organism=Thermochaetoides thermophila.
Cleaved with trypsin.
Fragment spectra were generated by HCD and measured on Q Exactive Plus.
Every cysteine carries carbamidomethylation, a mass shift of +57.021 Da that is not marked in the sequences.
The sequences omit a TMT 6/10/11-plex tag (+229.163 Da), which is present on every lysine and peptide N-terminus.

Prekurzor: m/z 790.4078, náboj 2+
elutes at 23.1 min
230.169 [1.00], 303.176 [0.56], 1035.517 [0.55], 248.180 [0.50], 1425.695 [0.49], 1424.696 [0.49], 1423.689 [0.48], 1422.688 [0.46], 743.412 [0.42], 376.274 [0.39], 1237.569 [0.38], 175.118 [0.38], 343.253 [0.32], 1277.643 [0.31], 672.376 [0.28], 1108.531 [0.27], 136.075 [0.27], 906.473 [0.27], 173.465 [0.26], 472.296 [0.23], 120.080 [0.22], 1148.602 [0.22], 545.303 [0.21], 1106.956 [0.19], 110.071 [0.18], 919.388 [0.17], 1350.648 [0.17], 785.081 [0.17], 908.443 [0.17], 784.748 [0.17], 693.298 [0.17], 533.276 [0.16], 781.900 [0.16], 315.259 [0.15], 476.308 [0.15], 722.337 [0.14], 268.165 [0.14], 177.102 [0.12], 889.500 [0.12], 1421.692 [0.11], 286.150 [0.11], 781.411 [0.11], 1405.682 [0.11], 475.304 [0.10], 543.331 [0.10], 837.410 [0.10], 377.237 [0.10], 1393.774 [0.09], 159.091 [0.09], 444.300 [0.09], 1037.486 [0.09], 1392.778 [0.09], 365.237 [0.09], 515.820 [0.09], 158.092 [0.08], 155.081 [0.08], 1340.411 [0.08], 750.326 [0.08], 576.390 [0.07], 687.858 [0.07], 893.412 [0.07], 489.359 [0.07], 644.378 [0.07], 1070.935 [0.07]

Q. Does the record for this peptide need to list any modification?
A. Nope.

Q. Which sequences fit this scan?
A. LEAEAYELEQR (prob. 99%)

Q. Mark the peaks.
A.
| m/z | ion |
|---|---|
| 230.169 | intact tag |
| 303.176 | y2 |
| 1035.517 | b7 |
| 743.412 | b5 |
| 1237.569 | y10 |
| 175.118 | y1 |
| 343.253 | b1 |
| 1277.643 | b9 |
| 672.376 | b4 |
| 1108.531 | y9 |
| 136.075 | imm(Y) |
| 906.473 | b6 |
| 472.296 | b2 |
| 1148.602 | b8 |
| 545.303 | y4 |
| 908.443 | y7 |
| 781.900 | prec-NH3^2+ |
| 315.259 | a1 |
| 286.150 | y2-NH3 |
| 781.411 | prec-H2O^2+ |
| 543.331 | b3 |
| 837.410 | y6 |
| 444.300 | a2 |
| 1037.486 | y8 |
| 158.092 | y1-NH3 |
| 644.378 | a4 |